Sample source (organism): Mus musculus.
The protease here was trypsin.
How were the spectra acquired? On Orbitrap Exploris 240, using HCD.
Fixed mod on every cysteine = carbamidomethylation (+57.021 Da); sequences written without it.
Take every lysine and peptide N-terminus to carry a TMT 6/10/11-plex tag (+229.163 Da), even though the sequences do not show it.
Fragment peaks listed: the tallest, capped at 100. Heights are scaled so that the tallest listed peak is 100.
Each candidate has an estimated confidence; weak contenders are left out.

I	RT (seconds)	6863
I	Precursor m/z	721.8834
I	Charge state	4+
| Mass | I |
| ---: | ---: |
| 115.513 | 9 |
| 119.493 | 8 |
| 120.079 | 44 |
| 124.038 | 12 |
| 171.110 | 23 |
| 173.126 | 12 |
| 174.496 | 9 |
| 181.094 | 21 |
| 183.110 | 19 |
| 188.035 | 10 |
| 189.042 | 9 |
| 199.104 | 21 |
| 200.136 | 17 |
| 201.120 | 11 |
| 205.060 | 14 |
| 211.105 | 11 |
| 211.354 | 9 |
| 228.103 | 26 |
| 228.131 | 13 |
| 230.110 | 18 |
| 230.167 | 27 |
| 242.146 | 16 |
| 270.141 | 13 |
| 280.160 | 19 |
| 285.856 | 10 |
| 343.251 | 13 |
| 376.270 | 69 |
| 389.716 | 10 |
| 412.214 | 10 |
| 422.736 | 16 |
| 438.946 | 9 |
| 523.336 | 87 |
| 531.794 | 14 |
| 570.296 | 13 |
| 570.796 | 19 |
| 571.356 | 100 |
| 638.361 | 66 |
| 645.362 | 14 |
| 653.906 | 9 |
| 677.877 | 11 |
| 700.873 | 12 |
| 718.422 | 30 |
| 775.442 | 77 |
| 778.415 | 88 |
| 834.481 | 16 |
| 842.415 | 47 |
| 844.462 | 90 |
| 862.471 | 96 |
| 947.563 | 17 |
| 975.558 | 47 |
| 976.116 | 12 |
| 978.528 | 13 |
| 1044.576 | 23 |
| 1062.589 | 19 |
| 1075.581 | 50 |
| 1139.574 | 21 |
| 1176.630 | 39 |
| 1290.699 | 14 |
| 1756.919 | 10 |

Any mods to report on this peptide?
Yes, report oxidation on M19 and deamidation on N20.

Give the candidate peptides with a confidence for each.
  LLDFGSLSNLQVTQPTVGM[+15.9949]N[+0.9840]FK - 99%

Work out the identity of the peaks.
* 120.08 = immonium F
* 171.11 = int. PT-CO
* 173.13 = int. SL-CO
* 181.09 = int. PT-H2O
* 183.11 = int. SL-H2O
* 199.10 = int. PT
* 200.14 = int. NL-CO
* 201.12 = int. SL
* 205.06 = int. GM[+15.9949]
* 228.13 = int. NL
* 230.11 = int. TQ
* 230.17 = cleaved tag
* 242.15 = int. LQ
* 343.25 = b1
* 376.27 = y1
* 523.34 = y2
* 570.30 = y8^2+
* 570.80 = y8^2+ iso1
* 571.36 = b3
* 638.36 = y3
* 718.42 = b4
* 775.44 = b5
* 778.42 = y5-CH4SO
* 834.48 = a6
* 842.42 = y5
* 844.46 = b6-H2O
* 862.47 = b6
* 947.56 = a7
* 975.56 = b7
* 978.53 = y7-CH4SO
* 1044.58 = b8-H2O
* 1062.59 = b8
* 1075.58 = y8-CH4SO
* 1139.57 = y8
* 1176.63 = b9

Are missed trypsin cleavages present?
No missed sites.

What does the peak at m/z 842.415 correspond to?
The peak at m/z 842.415 is the ion y5, which here means the last 5 residues (GMNFK), charge 1+.

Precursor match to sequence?
With a calculated m/z of 721.8937, the error comes to -14.3 ppm.